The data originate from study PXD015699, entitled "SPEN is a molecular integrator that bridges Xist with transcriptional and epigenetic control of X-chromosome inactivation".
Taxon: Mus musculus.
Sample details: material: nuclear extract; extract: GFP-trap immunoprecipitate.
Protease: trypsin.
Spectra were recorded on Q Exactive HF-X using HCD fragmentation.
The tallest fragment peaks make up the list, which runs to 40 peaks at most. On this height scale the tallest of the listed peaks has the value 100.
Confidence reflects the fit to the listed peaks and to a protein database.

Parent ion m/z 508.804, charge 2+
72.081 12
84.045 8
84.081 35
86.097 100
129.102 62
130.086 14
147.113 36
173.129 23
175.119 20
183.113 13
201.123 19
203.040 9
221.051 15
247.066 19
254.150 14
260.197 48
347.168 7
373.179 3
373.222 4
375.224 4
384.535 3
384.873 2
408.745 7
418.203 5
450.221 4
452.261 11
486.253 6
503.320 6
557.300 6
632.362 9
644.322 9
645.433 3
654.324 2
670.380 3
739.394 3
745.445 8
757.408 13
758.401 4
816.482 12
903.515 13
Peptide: LSALEKDIK 0.99
Molecular formula: C45H81N11O15
Calculated monoisotopic mass: 1015.5914 Da
Share of listed intensity explained: 79%
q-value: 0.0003
Species: Mus musculus
Residues the ladder does not order: none
Marked peaks: 84.045 E-H2O immonium, 84.081 K-NH3 immonium, 86.097 L/I immonium, 129.102 y1-H2O, 130.086 y1-NH3, 147.113 y1, 173.129 a2, 183.113 b2-H2O, 201.123 b2, 254.150 b3-H2O, 260.197 y2, 373.222 y6++, 375.224 y3, 408.745 y7++, 452.261 y8++, 486.253 internal LEKD, 503.320 y4, 632.362 y5, 739.394 b7-H2O, 745.445 y6, 757.408 b7, 816.482 y7, 903.515 y8